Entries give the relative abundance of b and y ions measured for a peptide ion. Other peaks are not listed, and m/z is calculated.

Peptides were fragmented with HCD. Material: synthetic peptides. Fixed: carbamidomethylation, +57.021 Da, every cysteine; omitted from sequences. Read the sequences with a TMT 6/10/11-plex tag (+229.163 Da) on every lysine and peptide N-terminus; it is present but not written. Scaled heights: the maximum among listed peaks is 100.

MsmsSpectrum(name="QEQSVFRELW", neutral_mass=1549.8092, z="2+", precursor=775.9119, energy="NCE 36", peaks={205.097: (23, "y1"), 318.181: (10, "y2"), 358.229: (44, "b1"), 487.271: (44, "b2"), 552.804: (57, "b7^2+"), 603.325: (62, "y4"), 615.330: (35, "b3"), 617.325: (56, "b8^2+"), 673.867: (44, "b9^2+"), 702.362: (64, "b4"), 750.393: (15, "y5"), 801.430: (100, "b5"), 936.494: (33, "y7"), 948.499: (36, "b6"), 1064.552: (42, "y8"), 1193.595: (59, "y9")})

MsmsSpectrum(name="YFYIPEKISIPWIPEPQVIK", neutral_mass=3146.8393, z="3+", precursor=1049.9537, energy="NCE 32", peaks={376.276: (29, "y1"), 393.234: (13, "b1"), 407.273: (18, "y5^2+"), 489.360: (15, "y2"), 520.321: (7, "y7^2+"), 540.302: (10, "b2"), 576.863: (7, "y8^2+"), 588.428: (8, "y3"), 700.405: (11, "b7^2+"), 703.365: (19, "b3"), 716.487: (3, "y4"), 718.429: (5, "y10^2+"), 756.947: (22, "b8^2+"), 800.463: (65, "b9^2+"), 813.540: (44, "y5"), 816.449: (27, "b4"), 857.005: (100, "b10^2+"), 905.531: (6, "b11^2+"), 998.571: (30, "b12^2+"), 1039.635: (95, "y7"), 1042.545: (3, "b6"), 1055.113: (43, "b13^2+"), 1152.719: (8, "y8"), 1166.706: (8, "y16^2+"), 1168.161: (3, "b15^2+"), 1435.851: (20, "y10")})

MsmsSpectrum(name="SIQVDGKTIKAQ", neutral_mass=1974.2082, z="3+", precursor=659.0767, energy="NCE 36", peaks={147.076: (6, "y1"), 218.114: (1, "y2"), 317.202: (16, "b1"), 430.286: (11, "b2"), 558.345: (14, "b3"), 573.884: (2, "y6^2+"), 575.371: (11, "y3"), 593.863: (9, "b7^2+"), 602.395: (100, "y7^2+"), 644.387: (17, "b8^2+"), 657.413: (6, "b4"), 688.456: (4, "y4"), 700.929: (5, "b9^2+"), 709.443: (10, "y9^2+"), 772.440: (45, "b5"), 789.503: (6, "y5"), 830.014: (7, "y11^2+"), 915.077: (2, "b11^2+")})

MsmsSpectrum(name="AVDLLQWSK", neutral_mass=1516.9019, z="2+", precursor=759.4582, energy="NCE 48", peaks={301.207: (55, "b1"), 376.276: (14, "y1"), 400.276: (15, "b2"), 463.308: (17, "y2"), 515.303: (100, "b3"), 628.387: (25, "b4"), 649.387: (9, "y3"), 741.471: (11, "b5"), 777.446: (3, "y4"), 869.529: (4, "b6"), 890.530: (1, "y5")})

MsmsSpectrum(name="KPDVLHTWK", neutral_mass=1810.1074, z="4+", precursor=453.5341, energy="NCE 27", peaks={281.681: (3, "y2^2+"), 294.218: (10, "b1^2+"), 332.205: (18, "y3^2+"), 376.276: (41, "y1"), 383.578: (32, "b6^3+"), 400.258: (26, "b3^2+"), 417.260: (34, "b7^3+"), 449.792: (46, "b4^2+"), 479.287: (5, "b8^3+"), 506.334: (100, "b5^2+"), 562.355: (42, "y2"), 574.863: (37, "b6^2+"), 612.851: (4, "y8^2+"), 625.387: (3, "b7^2+"), 663.403: (25, "y3"), 1011.660: (2, "b5")})

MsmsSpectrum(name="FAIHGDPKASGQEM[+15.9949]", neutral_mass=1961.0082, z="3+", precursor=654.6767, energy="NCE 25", peaks={166.053: (25, "y1"), 435.737: (100, "b6^2+"), 662.893: (25, "b8^2+"), 698.419: (50, "b4"), 898.988: (25, "b13^2+")})

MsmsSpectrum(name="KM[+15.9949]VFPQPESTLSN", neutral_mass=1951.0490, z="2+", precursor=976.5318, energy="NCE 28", peaks={133.061: (6, "y1"), 220.093: (11, "y2"), 333.177: (8, "y3"), 434.225: (5, "y4"), 521.257: (5, "y5"), 587.428: (12, "b1"), 603.359: (63, "b6^2+"), 651.886: (2, "b7^2+"), 716.407: (62, "b8^2+"), 734.464: (6, "b2"), 747.352: (64, "y7"), 759.923: (37, "b9^2+"), 810.447: (93, "b10^2+"), 833.532: (19, "b3"), 866.989: (100, "b11^2+"), 875.411: (2, "y8"), 910.505: (99, "b12^2+"), 972.463: (39, "y9"), 980.600: (67, "b4"), 1119.532: (7, "y10"), 1205.712: (62, "b6"), 1431.807: (7, "b8"), 1518.839: (2, "b9")})

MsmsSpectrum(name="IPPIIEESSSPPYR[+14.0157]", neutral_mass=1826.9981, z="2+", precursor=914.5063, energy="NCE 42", peaks={189.135: (38, "y1"), 343.254: (100, "b1"), 352.198: (1, "y2"), 440.307: (7, "b2"), 449.251: (6, "y3"), 546.303: (53, "y4"), 633.336: (12, "y5"), 650.444: (11, "b4"), 694.856: (2, "y12^2+"), 720.367: (13, "y6"), 743.383: (8, "y13^2+"), 763.528: (4, "b5"), 807.400: (30, "y7"), 892.570: (2, "b6"), 936.442: (25, "y8"), 1065.485: (26, "y9"), 1178.569: (25, "y10"), 1291.653: (10, "y11"), 1388.706: (17, "y12"), 1485.758: (47, "y13")})

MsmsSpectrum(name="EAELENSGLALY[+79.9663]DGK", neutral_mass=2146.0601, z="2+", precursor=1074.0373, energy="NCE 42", peaks={359.213: (65, "b1"), 376.276: (32, "y1"), 430.250: (41, "b2"), 433.297: (100, "y2"), 548.324: (13, "y3"), 559.292: (79, "b3"), 672.377: (19, "b4"), 791.354: (10, "y4"), 801.419: (21, "b5"), 904.438: (7, "y5"), 915.462: (14, "b6"), 975.475: (7, "y6"), 1002.494: (6, "b7"), 1059.516: (12, "b8"), 1145.581: (6, "y8"), 1172.600: (7, "b9"), 1243.637: (6, "b10")})

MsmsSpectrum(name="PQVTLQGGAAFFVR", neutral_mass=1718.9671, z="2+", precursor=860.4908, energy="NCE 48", peaks={175.119: (95, "y1"), 274.187: (12, "y2"), 327.223: (6, "b1"), 421.256: (9, "y3"), 455.282: (100, "b2"), 554.350: (45, "b3"), 568.324: (8, "y4"), 639.361: (4, "y5"), 655.398: (50, "b4"), 710.398: (2, "y6"), 768.482: (23, "b5"), 824.441: (6, "y8"), 896.540: (9, "b6"), 952.500: (3, "y9"), 953.562: (4, "b7"), 1010.583: (11, "b8"), 1065.584: (5, "y10"), 1081.620: (6, "b9"), 1152.657: (2, "b10"), 1166.632: (4, "y11"), 1265.700: (2, "y12")})